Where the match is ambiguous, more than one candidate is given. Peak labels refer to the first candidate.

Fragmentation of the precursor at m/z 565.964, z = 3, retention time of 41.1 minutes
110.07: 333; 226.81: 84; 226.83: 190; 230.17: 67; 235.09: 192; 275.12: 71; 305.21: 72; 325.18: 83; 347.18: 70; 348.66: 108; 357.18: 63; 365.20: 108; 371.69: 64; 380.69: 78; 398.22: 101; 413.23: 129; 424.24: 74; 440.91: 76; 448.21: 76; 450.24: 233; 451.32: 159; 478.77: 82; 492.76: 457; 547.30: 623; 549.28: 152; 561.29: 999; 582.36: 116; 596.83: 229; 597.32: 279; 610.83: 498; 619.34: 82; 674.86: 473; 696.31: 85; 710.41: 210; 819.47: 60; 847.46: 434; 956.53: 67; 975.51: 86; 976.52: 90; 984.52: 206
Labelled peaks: 110.07: immonium H | 235.09: y(2) | 275.12: internal HH | 305.21: whole tag | 424.24: b(4)(2+) | 492.76: b(5)(2+) | 561.29: b(6)(2+) | 597.32: b(2) | 610.83: b(7)(2+) | 674.86: b(8)(2+) | 710.41: b(3) | 819.47: a(4) | 847.46: b(4) | 956.53: a(5) | 984.52: b(5)
Possible identities: {"(+304.21)-YELHHHVQITD": 0.99}
PTMs: a TMTpro tag on the N-terminus
Monoisotopic mass: 1694.8701 Da
Bond coverage: 8 of 10
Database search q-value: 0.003
Termini: one end was not made by the enzyme
Order taken from the database: Y1-E2, T10-D11

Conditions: Enzyme: trypsin. The instrument in this experiment was Orbitrap Fusion Lumos.